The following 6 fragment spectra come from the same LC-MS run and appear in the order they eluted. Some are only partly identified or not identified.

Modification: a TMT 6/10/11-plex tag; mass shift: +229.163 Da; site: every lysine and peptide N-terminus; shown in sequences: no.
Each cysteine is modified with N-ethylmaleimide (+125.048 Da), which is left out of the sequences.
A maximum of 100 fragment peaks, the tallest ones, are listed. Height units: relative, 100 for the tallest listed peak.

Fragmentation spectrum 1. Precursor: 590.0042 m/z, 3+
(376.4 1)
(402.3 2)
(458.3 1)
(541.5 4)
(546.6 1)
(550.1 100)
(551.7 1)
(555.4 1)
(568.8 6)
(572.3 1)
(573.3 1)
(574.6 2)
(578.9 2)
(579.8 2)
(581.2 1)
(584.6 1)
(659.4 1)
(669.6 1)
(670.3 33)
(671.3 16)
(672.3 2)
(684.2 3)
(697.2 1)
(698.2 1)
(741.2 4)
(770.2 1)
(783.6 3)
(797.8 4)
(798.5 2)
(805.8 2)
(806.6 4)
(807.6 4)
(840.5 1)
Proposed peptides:
  S(fo)LPDLGLRQENIR	probable, 85%
Modifications: formylation on S1
Explained intensity: 77%
Peak assignments: 550.1 -> y9++; 670.3 -> b4; 671.3 -> b4 13C; 684.2 -> b10++; 741.2 -> b11++; 783.6 -> b5; 797.8 -> b12++

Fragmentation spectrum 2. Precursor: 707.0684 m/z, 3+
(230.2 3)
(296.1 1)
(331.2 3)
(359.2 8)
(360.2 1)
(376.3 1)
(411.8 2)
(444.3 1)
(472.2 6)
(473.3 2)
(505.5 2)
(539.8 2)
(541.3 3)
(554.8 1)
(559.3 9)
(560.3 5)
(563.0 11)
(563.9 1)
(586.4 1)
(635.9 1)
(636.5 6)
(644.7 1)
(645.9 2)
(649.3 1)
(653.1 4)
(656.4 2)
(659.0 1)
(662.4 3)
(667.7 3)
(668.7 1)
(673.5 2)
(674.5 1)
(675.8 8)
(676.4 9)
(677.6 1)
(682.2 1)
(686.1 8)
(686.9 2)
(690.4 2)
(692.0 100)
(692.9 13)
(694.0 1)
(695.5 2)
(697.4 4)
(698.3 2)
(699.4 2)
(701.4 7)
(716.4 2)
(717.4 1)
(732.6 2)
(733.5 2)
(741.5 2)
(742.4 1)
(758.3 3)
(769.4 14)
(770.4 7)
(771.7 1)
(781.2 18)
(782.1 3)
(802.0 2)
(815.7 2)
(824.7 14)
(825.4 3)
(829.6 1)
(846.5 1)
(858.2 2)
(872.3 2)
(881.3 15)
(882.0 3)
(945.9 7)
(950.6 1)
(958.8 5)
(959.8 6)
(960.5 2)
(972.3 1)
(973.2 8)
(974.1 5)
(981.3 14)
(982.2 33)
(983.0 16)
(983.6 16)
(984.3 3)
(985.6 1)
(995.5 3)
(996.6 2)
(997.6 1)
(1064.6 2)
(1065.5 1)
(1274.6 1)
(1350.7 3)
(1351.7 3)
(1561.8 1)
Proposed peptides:
  ELSPLPES(fo)YLSNKR	probable, 85%
Modifications: formylation on S8
Explained intensity: 29%
From protein: Acyl-coenzyme A diphosphatase FITM2 (Fitm2, P59266)
Peak assignments: 331.2 -> a1; 359.2 -> b1; 360.2 -> b1 13C; 472.2 -> b2; 473.3 -> b2 13C; 505.5 -> y6++; 541.3 -> b3-H2O; 559.3 -> b3; 563.0 -> y7++; 675.8 -> y9++; 716.4 -> y4-NH3; 717.4 -> y4-NH3 13C; 733.5 -> y4; 769.4 -> b5; 770.4 -> b5 13C; 781.2 -> y11++; 824.7 -> y12++; 881.3 -> y13++; 973.2 -> b13++; 995.5 -> b7; 996.6 -> b7 13C; 1350.7 -> y9

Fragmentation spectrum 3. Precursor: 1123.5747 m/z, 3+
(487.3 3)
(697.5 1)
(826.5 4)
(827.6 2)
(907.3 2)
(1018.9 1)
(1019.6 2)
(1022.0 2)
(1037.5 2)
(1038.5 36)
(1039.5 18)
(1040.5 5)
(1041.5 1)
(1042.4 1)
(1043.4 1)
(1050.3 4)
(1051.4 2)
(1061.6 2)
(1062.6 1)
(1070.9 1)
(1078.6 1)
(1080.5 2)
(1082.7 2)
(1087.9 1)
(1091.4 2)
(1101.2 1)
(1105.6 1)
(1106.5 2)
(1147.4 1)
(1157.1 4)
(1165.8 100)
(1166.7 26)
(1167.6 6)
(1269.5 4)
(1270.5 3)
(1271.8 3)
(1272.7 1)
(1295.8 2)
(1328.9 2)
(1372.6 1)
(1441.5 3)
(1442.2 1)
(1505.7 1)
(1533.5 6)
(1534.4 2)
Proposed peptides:
  EGAPIEPDPPVSHWKPEAVYYEDGAR isolated at M+1	probable, 90%
Modifications: only the fixed ones
Explained intensity: 69%
From protein: Isoform 2 of Serine/threonine-protein phosphatase PGAM5, mitochondrial (Pgam5, Q8BX10-2)
Peak assignments: 487.3 -> b3; 826.5 -> b6; 827.6 -> b6 13C; 1038.5 -> b8; 1039.5 -> b8 13C; 1050.3 -> b15++; 1165.8 -> y18++; 1269.5 -> y11; 1270.5 -> y11 13C; 1271.8 -> y20++; 1441.5 -> y23++; 1533.5 -> b23++

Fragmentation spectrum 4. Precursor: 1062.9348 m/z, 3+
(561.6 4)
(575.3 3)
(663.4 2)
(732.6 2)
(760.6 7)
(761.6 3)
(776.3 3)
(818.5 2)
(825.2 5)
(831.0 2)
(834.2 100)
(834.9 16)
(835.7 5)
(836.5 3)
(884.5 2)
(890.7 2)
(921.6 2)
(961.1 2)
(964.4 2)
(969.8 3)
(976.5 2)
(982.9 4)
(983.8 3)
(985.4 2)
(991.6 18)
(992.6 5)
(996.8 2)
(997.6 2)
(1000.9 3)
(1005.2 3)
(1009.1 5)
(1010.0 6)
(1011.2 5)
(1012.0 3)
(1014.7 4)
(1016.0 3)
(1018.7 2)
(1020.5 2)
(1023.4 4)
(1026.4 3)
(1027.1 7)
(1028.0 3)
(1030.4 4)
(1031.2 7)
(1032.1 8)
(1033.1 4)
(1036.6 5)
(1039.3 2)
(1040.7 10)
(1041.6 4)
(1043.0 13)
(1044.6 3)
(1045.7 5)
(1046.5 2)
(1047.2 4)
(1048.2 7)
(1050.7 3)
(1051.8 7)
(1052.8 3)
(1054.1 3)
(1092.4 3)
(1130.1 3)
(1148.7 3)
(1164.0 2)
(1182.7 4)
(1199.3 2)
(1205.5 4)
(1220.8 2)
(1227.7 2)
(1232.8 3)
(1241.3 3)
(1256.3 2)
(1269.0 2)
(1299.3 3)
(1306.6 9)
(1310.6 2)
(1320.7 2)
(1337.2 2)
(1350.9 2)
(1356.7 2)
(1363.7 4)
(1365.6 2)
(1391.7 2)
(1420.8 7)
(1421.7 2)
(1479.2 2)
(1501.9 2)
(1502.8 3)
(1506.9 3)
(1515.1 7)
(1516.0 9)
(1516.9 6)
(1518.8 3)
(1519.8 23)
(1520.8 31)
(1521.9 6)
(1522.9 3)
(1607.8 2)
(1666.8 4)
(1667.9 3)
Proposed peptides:
  GTSSTILSAKDPLPVIASREEVEATR isolated at M+1	favoured, 80%
Peak assignments: 575.3 -> y5; 663.4 -> b5; 834.2 -> y15++; 976.5 -> b8; 1306.6 -> b21++; 1501.9 -> b11-H2O; 1519.8 -> b11; 1666.8 -> y15; 1667.9 -> y15 13C

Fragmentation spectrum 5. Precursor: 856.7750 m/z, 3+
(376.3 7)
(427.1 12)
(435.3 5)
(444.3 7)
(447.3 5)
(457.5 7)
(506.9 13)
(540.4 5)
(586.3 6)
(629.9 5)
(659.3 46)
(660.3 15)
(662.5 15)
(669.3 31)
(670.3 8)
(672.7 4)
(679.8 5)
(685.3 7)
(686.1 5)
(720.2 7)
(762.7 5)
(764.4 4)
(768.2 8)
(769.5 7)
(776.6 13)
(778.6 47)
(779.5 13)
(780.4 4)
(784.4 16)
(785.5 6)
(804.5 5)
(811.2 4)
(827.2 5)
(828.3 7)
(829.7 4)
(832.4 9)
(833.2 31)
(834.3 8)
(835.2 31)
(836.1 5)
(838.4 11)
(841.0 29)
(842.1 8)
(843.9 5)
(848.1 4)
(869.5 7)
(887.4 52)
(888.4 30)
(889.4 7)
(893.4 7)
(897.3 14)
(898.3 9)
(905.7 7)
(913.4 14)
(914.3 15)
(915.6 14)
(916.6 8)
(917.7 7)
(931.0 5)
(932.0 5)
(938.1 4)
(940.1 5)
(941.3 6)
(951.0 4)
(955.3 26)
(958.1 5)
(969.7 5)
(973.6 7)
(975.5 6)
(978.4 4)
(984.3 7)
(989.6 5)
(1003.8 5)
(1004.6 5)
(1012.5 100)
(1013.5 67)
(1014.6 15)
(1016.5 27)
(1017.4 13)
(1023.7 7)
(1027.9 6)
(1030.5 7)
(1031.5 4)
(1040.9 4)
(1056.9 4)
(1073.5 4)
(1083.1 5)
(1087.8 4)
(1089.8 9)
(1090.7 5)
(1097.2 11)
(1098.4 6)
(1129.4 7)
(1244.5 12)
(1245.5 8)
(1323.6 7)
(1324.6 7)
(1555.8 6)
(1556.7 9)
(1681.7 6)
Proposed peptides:
  GPSVDVEVPDVDLECPDAK isolated at M+1	secure, 99%
Modifications: only the fixed ones
Explained intensity: 52%
From protein: AHNAK nucleoprotein (Ahnak, E9Q616)
Peak assignments: 376.3 -> y1; 447.3 -> y2; 506.9 -> b8++; 659.3 -> y4; 660.3 -> y4 13C; 662.5 -> b11++; 685.3 -> b5; 776.6 -> b13++; 778.6 -> y11++; 784.4 -> b6; 785.5 -> b6 13C; 832.4 -> b14-H2O++ or b14-NH3++; 841.0 -> b14++; 869.5 -> y5-H2O; 887.4 -> y5; 888.4 -> y5 13C; 913.4 -> b7; 955.3 -> b15++; 1012.5 -> b8; 1013.5 -> b8 13C; 1016.5 -> y6; 1017.4 -> y6 13C; 1244.5 -> y8; 1245.5 -> y8 13C; 1323.6 -> b11; 1324.6 -> b11 13C; 1555.8 -> y11

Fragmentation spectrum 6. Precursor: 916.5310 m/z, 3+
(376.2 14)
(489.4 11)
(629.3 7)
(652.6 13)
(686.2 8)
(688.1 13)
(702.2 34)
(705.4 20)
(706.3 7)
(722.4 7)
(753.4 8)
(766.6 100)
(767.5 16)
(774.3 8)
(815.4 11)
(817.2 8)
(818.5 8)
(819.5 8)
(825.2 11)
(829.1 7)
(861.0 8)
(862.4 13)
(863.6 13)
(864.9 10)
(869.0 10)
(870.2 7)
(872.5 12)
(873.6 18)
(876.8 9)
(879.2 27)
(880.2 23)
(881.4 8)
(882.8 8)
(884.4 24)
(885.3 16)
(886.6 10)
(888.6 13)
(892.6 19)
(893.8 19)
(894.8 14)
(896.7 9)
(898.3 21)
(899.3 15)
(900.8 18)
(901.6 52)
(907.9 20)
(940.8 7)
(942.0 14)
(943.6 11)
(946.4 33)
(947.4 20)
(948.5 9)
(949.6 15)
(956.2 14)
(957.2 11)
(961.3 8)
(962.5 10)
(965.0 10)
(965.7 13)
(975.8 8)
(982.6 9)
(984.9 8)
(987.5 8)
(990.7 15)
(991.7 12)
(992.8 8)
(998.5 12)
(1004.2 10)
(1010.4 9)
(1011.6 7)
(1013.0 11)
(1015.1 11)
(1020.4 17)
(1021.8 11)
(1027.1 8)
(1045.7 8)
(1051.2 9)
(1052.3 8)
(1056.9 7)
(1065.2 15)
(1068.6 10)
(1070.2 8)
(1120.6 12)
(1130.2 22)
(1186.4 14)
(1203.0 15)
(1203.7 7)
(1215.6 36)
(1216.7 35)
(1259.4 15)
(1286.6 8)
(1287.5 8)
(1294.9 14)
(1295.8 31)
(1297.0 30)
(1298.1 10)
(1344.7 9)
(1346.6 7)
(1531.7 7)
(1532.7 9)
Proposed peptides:
  LCFLDKVEPQATISEIK isolated at M+1	secure, 99%
Modifications: only the fixed ones
Explained intensity: 32%
From protein: Very-long-chain enoyl-CoA reductase (Tecr, Q9CY27)
Peak assignments: 376.2 -> y1; 489.4 -> y2; 652.6 -> b6++; 702.2 -> b7++; 705.4 -> y4; 706.3 -> y4 13C; 722.4 -> y11++; 766.6 -> b8++; 818.5 -> y5; 879.2 -> b10++; 946.4 -> b5; 947.4 -> b5 13C; 965.0 -> b12++; 990.7 -> y7; 1015.1 -> y14++; 1021.8 -> b13++; 1065.2 -> b14++; 1186.4 -> b16++; 1215.6 -> y9; 1216.7 -> y9 13C; 1344.7 -> y10; 1531.7 -> b8

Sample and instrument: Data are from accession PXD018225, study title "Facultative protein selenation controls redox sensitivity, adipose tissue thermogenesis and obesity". Source species: Mus musculus. The study developed a mass spectrometric method to detect selenium incorporated into proteins in place of sulfur, focusing on thermogenic adipose tissue in mice. It examined facultative selenocysteine incorporation at cysteine sites such as UCP1 C253 and the effect of dietary selenium supplementation. For digestion, trypsin was used. Acquisition details: instrument LTQ Orbitrap Velos, fragmentation CID. Fragment masses are of low resolution, good to about 0.5 m/z.